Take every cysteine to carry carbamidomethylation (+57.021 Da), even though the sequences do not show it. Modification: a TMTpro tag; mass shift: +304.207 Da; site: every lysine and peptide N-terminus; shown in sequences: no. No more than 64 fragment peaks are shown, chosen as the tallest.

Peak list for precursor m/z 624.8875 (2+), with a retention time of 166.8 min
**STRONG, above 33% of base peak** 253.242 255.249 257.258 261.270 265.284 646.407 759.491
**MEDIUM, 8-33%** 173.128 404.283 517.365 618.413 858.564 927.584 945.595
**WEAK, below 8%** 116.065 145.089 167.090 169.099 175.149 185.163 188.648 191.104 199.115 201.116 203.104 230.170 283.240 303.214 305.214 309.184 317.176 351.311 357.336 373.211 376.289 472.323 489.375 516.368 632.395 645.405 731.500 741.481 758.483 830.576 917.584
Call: VLELVSITA
Confidence in the match: 99%
Modifications: only the fixed ones
Molecular formula: C51[13C]7H102N10[15N]2O17
Matched intensity: 52%
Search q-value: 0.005
Precursor neutral mass: 1247.760 Da
Peptide ends: one end was not made by the enzyme
Order taken from the database: T8-A9
Ions assigned: 646.407 is b3 | 759.491 is b4 | 517.365 is b2 | 927.584 is b6-H2O | 404.283 is b1 | 618.413 is a3 | 858.564 is b5 | 945.595 is b6 | 731.500 is a4 | 191.104 is y2 | 376.289 is a1 | 305.214 is tag ion | 373.211 is y4-H2O | 489.375 is a2 | 741.481 is b4-H2O

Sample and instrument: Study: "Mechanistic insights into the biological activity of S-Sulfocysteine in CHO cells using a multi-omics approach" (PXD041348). The origin of the sample is Cricetulus griseus. Conditions of this sample: run type: fraction series; strain: CHO-K1 GS; material: cells; extract: tryptic peptides, high pH reversed-phase fraction; fraction: fraction 3. The enzyme used for digestion was trypsin. Acquired on timsTOF Pro.